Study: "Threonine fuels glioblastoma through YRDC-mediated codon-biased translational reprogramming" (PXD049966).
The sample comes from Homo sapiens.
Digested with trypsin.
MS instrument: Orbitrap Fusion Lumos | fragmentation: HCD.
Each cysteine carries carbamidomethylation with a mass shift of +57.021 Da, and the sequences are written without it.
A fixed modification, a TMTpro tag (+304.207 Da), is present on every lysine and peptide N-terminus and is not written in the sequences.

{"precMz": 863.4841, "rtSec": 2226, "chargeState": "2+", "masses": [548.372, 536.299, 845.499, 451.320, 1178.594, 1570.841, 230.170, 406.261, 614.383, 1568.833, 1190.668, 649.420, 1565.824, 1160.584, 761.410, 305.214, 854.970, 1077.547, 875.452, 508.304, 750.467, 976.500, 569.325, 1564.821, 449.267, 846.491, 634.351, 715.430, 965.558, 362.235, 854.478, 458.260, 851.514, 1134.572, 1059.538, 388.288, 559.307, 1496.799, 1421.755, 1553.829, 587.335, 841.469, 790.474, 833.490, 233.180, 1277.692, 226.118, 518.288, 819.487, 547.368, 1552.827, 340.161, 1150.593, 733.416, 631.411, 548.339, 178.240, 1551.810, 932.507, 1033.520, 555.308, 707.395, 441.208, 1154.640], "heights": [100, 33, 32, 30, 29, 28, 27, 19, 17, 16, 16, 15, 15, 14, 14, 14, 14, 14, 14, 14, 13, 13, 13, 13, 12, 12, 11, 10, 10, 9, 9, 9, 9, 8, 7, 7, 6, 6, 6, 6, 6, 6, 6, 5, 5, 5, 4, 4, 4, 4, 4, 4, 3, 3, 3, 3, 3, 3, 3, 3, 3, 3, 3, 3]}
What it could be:
- GSSPQNTTTPK [confident]
Modified residues: only the fixed ones | Calculated monoisotopic mass: 1724.9554 Da | Share of listed intensity explained: 57% | Bond coverage: 9 of 10 | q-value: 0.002 | Source protein: Inverted formin-2 (INF2, Q27J81) | Position in protein: 370-380 | Taxon: Homo sapiens
Peak assignments:
internal PQ: 226.118
whole tag: 305.214
internal PQN: 340.161
b1: 362.235
internal PQNT: 441.208
b2: 449.267
y1: 451.320
a3: 508.304
b3-H2O: 518.288
b3: 536.299
y2: 548.372
y3-H2O: 631.411
y3: 649.420
a5: 733.416
y4: 750.467
b5: 761.410
y5: 851.514
parent-H2O²⁺: 854.478
parent-NH3²⁺: 854.970
b6: 875.452
y6: 965.558
b7: 976.500
b8-H2O: 1059.538
b8: 1077.547
a9: 1150.593
b9-H2O: 1160.584
b9: 1178.594
y8: 1190.668
y9: 1277.692